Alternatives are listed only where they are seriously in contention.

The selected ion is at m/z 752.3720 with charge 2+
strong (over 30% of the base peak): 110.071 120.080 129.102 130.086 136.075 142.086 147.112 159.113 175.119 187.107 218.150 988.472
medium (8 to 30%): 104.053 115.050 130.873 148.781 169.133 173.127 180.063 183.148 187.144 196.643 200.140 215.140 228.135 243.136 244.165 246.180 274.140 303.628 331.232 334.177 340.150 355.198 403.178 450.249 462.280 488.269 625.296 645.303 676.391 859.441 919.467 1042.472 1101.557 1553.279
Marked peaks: {"y(1)": 147.112, "y(2)": 218.150, "y(3)": 331.232, "y(4)": 462.280, "y(7)": 859.441, "y(8)": 988.472, "y(9)": 1101.557, "b(2)": 274.140, "b(3)": 403.178, "b(5)": 645.303, "b(8)": 1042.472, "y(1)-H2O": 129.102, "y(1)-NH3": 130.086, "y(2)-H2O": 200.140, "a(1)": 159.113, "M immonium": 104.053, "Y immonium": 136.075}
Peptide call: K(cm)SEIEYYAMLAK - 0.75
Observed mass: 1502.729 Da

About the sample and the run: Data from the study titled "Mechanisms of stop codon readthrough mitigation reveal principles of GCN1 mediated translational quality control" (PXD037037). Species in the dataset: Caenorhabditis elegans and Homo sapiens. The enzyme used for digestion was trypsin. Spectra were recorded on Q Exactive HF using HCD fragmentation.